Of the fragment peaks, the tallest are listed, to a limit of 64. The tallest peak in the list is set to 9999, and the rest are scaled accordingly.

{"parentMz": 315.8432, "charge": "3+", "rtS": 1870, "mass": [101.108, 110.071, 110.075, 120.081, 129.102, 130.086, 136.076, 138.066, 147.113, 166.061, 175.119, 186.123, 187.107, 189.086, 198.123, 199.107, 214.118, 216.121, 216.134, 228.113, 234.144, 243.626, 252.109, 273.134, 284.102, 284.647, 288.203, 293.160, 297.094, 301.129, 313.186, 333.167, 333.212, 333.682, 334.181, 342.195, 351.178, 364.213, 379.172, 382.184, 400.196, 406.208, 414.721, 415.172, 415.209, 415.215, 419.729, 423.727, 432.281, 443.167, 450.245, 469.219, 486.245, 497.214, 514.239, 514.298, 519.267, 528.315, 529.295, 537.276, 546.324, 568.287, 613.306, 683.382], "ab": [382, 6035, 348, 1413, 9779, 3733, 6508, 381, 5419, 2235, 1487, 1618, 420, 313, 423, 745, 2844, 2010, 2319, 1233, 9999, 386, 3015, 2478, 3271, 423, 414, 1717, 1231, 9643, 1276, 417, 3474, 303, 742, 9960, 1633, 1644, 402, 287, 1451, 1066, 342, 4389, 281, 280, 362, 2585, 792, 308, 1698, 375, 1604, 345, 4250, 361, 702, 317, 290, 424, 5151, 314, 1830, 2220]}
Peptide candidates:
#1 VYHNVVSK: 99%
PTMs: none | Formula: C43H68N12O12 | Monoisotopic mass: 944.5080 Da | Explained intensity: 81%
Annotated peaks: imm(K) at 101.108 | imm(H) at 110.071 | y1-H2O at 129.102 | y1-NH3 at 130.086 | imm(Y) at 136.076 | y1 at 147.113 | int NV-CO at 186.123 | int VS at 187.107 | int NV at 214.118 | y2-H2O at 216.134 | y2 at 234.144 | int HN at 252.109 | int YH-CO at 273.134 | int YH at 301.129 | int NVV at 313.186 | y3 at 333.212 | y6-NH3^2 at 333.682 | y6^2 at 342.195 | int HNV at 351.178 | b3-H2O at 382.184 | b3 at 400.196 | y7-H2O^2 at 414.721 | int YHN at 415.172 | y7-NH3^2 at 415.215 | y7^2 at 423.727 | y4 at 432.281 | int HNVV at 450.245 | a4 at 486.245 | b4-NH3 at 497.214 | b4 at 514.239 | y5-H2O at 528.315 | y5-NH3 at 529.295 | y5 at 546.324 | b5 at 613.306 | y6 at 683.382

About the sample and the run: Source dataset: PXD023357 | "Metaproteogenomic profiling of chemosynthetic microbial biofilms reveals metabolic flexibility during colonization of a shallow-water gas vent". Recorded for this sample: organism: microbial mat metagenome (Epsilon- and Gammaproteobacteria); material: filamentous microbial biofilm; setting: shallow-water marine gas vent, about 3 m depth; extract: total protein, Laemmli buffer and urea, in-gel trypsin digest; method: label-free nanoLC-MS/MS, C18, Q Exactive HF, data-dependent acquisition. Peptides were generated by digestion with trypsin.